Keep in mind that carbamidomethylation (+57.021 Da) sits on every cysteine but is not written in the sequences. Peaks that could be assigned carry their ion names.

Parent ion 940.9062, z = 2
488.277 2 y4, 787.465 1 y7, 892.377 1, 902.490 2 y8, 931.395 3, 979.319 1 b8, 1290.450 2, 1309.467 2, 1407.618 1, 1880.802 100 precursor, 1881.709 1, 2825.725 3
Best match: GKECCNDDDSLVLEAR
Reliability: toss-up, 60%
Other candidates: -
Neutral mass: 1879.798 Da

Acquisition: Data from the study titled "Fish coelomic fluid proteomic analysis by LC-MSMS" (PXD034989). Proteolytic enzyme: trypsin. The experiment used timsTOF Pro as its mass spectrometer.